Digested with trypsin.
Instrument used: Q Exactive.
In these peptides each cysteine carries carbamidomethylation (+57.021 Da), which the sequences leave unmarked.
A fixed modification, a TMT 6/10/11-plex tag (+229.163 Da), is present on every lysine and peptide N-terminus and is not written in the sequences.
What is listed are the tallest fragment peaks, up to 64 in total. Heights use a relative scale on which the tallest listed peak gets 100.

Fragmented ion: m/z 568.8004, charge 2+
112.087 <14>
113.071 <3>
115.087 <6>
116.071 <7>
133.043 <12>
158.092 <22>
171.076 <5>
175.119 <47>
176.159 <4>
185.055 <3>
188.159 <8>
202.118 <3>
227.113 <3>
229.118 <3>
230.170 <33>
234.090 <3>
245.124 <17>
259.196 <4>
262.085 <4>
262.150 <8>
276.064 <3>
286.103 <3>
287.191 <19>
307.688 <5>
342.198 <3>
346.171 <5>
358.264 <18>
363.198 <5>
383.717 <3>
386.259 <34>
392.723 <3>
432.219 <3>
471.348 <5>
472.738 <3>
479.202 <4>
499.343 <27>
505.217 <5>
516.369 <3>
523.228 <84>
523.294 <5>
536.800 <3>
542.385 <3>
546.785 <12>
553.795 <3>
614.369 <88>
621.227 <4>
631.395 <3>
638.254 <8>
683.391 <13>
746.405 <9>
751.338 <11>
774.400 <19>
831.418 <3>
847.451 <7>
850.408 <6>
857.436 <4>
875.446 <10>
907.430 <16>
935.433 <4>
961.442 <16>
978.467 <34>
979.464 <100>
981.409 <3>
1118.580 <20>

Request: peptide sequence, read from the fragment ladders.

Taking the precursor at m/z 568.8004 with its charge of 2+, we get a neutral mass of 1135.586 Da.

Reading from the C-terminal end, the y series starts at water plus a proton (19.018):
y1 175.119: +156.101 = R
y2 262.150: +87.031 = S
y3 363.198: +101.048 = T
y4 523.228: +160.030 = C(+57.02)
y5 638.254: +115.026 = D
y6 751.338: +113.084 = L/I
y7 850.408: +99.070 = V
Subtract the last y ion from the whole peptide (MH+): 286.19 = G with the terminal +229.16

Starting from a proton (1.007), the b series reads from the N-terminus:
b1 287.191: +286.184 = G with the terminal +229.16
b2 386.259: +99.068 = V
b3 499.343: +113.084 = L/I
b4 614.369: +115.026 = D
b5 774.400: +160.031 = C(+57.02)
b6 875.446: +101.046 = T
Taking water and the last b ion from MH+ leaves 243.14 = a gap consistent with R + S

Answer: the peptide is GVIDCTSR, with calculated mass 1135.586 Da. The mass differences alone cannot distinguish L from I.

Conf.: high
Peaks accounted for: 112.087 [immonium R-NH3], 133.043 [immonium C(cam)], 158.092 [y_1-NH3], 175.119 [y_1], 229.118 [int ID], 230.170 [whole tag], 234.090 [int CT-CO], 245.124 [y_2-NH3], 259.196 [a_1], 262.085 [int CT], 262.150 [y_2], 276.064 [int DC], 287.191 [b_1], 346.171 [y_3-NH3], 358.264 [a_2], 363.198 [y_3], 386.259 [b_2], 471.348 [a_3], 499.343 [b_3], 505.217 [y_4-H2O], 523.228 [y_4], 614.369 [b_4], 621.227 [y_5-NH3], 638.254 [y_5], 746.405 [a_5], 751.338 [y_6], 774.400 [b_5], 847.451 [a_6], 850.408 [y_7], 857.436 [b_6-H2O], 875.446 [b_6]